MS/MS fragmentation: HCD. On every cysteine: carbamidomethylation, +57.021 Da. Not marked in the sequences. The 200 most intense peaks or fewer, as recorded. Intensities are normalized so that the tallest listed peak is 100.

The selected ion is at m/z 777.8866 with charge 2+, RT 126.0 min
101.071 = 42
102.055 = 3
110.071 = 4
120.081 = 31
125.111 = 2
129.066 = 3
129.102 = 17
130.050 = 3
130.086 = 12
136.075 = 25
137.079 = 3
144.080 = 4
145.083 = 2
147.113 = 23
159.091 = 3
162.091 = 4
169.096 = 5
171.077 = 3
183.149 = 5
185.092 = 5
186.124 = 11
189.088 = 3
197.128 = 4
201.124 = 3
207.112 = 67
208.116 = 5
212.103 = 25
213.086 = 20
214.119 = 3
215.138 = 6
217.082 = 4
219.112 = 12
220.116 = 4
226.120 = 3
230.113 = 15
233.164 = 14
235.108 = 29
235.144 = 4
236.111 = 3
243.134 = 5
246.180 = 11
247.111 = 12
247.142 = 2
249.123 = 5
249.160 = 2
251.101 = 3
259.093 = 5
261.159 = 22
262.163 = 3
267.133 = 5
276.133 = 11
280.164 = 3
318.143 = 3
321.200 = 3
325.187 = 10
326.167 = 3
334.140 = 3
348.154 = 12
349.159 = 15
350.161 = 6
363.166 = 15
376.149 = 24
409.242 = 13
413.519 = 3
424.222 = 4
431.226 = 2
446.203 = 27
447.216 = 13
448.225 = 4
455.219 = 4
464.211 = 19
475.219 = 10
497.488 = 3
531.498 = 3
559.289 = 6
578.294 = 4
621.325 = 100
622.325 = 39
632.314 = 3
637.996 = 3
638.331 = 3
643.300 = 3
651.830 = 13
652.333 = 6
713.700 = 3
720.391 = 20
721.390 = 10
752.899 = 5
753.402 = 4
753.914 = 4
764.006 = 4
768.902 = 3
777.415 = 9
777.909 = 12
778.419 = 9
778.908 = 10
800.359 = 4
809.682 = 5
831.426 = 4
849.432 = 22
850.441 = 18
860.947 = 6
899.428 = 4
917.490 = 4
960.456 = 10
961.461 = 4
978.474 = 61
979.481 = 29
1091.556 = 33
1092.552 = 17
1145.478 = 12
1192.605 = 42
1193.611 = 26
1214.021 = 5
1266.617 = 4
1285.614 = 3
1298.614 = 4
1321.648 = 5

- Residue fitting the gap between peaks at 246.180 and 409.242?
  Measured gap 163.062 versus residue mass 163.063: a match to tyrosine (Y).

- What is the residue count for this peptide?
  13 amino acid residues.

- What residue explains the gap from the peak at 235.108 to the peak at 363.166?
  Observed 128.058, residue mass 128.059, matched to glutamine (Q).

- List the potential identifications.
  SFQTLEEVPDYVK 99%

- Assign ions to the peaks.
  imm. Q = 101.071 | imm. E = 102.055 | imm. F = 120.081 | y1-H2O = 129.102 | y1-NH3 = 130.086 | imm. Y = 136.075 | imm. Y M+1 = 137.079 | y1 = 147.113 | int. PD-CO = 185.092 | int. VP = 197.128 | a2 = 207.112 | a2 M+1 = 208.116 | int. QT-H2O = 212.103 | int. PD = 213.086 | int. TL = 215.138 | int. QT = 230.113 | b2 = 235.108 | b2 M+1 = 236.111 | int. LE = 243.134 | y2 = 246.180 | int. EE = 259.093 | int. FQ = 276.133 | int. EVP = 326.167 | b3 = 363.166 | int. PDY = 376.149 | y3 = 409.242 | b4-H2O = 446.203 | b4 = 464.211 | int. VPDY = 475.219 | b5-H2O = 559.289 | y5 = 621.325 | y5 M+1 = 622.325 | y11-H2O^2+ = 651.830 | y11-H2O^2+ M+1 = 652.333 | y6 = 720.391 | y6 M+1 = 721.390 | y7-H2O = 831.426 | y7 = 849.432 | y7 M+1 = 850.441 | y8-H2O = 960.456 | y8-H2O M+1 = 961.461 | y8 = 978.474 | y8 M+1 = 979.481 | y9 = 1091.556 | y9 M+1 = 1092.552 | y10 = 1192.605 | y10 M+1 = 1193.611

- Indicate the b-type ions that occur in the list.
  b2, b3 and b4.